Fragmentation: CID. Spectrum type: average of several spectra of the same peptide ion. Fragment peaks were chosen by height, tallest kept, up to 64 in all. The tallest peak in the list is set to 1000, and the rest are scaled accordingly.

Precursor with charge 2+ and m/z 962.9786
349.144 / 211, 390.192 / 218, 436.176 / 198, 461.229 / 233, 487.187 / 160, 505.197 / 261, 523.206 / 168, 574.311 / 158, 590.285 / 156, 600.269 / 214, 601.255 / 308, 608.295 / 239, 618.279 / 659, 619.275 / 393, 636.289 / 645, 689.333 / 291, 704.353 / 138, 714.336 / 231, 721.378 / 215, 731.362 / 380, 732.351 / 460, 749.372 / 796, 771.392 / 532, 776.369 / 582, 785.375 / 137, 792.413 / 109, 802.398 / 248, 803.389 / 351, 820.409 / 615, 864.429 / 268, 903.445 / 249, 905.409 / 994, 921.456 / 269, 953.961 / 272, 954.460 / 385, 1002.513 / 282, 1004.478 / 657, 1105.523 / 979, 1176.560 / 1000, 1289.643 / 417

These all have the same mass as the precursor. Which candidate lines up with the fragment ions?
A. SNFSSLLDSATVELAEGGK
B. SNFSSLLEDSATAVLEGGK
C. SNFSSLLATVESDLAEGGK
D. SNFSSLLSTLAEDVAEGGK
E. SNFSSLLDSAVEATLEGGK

C; SNFSSLLATVESDLAEGGK.

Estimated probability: 99%
Ion assignments: {"b3": 349.144, "y4": 390.192, "b4": 436.176, "y5": 461.229, "b5-H2O": 505.197, "b5": 523.206, "y6": 574.311, "a6": 608.295, "b6-H2O": 618.279, "b6-H2O isotope": 619.275, "b6": 636.289, "y7": 689.333, "a7": 721.378, "b7-H2O": 731.362, "b7-NH3": 732.351, "b7": 749.372, "y8": 776.369, "a8": 792.413, "b8-H2O": 802.398, "b8-NH3": 803.389, "b8": 820.409, "b9-H2O": 903.445, "y9": 905.409, "b9": 921.456, "parent-H2O 2+": 953.961, "parent-NH3 2+": 954.460, "b10-H2O": 1002.513, "y10": 1004.478, "y11": 1105.523, "y12": 1176.560, "y13": 1289.643}